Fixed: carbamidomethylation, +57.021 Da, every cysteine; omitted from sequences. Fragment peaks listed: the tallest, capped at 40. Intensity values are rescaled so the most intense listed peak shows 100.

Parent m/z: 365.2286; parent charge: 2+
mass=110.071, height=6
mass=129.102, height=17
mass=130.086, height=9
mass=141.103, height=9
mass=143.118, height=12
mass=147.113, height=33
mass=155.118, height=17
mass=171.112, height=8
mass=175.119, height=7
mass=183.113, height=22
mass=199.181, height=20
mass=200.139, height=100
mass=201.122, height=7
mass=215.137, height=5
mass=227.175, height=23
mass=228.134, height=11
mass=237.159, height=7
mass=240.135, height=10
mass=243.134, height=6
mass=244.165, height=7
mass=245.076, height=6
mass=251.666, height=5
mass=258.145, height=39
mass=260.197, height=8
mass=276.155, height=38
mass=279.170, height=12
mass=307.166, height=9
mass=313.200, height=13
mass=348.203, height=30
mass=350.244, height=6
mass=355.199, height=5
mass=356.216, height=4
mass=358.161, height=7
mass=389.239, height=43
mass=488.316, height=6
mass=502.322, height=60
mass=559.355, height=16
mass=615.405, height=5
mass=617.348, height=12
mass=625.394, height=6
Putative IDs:
- AVGILEK - 75%
- GIALVEK - 20%
The fragments do not clearly separate these candidates.
Precursor neutral mass: 728.443 Da
Interpreted peaks, taking the likeliest candidate:
129.102: y1-18
130.086: y1-17
143.118: a2
147.113: y1
171.112: b2
199.181: internal IL-28
200.139: a3
215.137: internal LE-28
227.175: internal IL
228.134: b3
243.134: internal LE
251.666: y4^2
258.145: y2-18
276.155: y2
356.216: internal ILE
389.239: y3
502.322: y4

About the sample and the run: Origin (species): Bos taurus. Experimental condition: strain: Holstein; material: rumen epithelium. Peptides were generated by digestion with trypsin. Fragment spectra were generated by HCD and measured on Q Exactive HF.